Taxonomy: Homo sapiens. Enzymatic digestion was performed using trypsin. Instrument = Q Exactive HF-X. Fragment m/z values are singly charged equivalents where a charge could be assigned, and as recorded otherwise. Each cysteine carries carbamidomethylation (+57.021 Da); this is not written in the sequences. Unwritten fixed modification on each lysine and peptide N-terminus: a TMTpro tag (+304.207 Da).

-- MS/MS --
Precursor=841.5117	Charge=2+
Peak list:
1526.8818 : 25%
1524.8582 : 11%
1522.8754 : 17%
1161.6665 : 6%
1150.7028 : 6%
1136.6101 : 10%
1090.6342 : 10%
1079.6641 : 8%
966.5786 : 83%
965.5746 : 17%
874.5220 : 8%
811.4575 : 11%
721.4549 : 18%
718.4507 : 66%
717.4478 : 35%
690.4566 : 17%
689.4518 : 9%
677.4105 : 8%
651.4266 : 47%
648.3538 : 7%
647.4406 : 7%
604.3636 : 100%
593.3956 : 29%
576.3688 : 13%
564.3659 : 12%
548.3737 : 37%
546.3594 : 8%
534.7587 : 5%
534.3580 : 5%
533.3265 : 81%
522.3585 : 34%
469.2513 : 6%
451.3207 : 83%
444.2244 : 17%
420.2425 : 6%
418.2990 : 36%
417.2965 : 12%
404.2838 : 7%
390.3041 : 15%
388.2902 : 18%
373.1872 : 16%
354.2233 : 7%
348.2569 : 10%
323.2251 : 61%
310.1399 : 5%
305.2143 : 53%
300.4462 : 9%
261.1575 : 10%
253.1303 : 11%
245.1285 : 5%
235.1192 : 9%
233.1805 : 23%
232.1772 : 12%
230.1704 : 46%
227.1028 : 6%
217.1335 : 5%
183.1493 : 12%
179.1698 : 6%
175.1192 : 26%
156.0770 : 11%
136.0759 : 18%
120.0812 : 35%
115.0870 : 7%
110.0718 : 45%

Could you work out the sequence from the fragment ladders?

From precursor m/z 841.5117 and charge 2+, the neutral mass comes to 1681.009 Da.

y series from the C-terminal end, starting value H2O + H+ (19.018):
y1 451.3207: +432.3029 = K(+304.21)
y2 522.3585: +71.0378 = A
y3 593.3956: +71.0371 = A
y4 721.4549: +128.0593 = Q
y6 965.5746: +244.1197 = a mass that would fit F + P, or L/I + M
From the last y ion to the whole peptide (MH+): 716.44 = a stretch of undetermined residues

Series: b; read from: N-terminus; start: a proton (1.007):
b1 418.2990: +417.2917 = L/I with the terminal +304.21
b2 533.3265: +115.0275 = D
b3 604.3636: +71.0371 = A
b4 717.4478: +113.0842 = L/I

Sequence with mass gaps: LDAL<gap 244.1197>QAAK. L = Leu or Ile.

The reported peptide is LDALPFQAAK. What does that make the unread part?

244.1197: PF, 244.121 by calculation
The peptide's calculated mass is 1681.006 Da.

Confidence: 99%
Fragment assignments: imm F 120.08; cleaved tag 305.21; internal PFQ 373.19; a1 390.30; b1 418.30; internal PFQA 444.22; y1 451.32; y2 522.36; b2 533.33; a3 576.37; y3 593.40; b3 604.36; a4 689.45; b4 717.45; y4 721.45; y6 965.57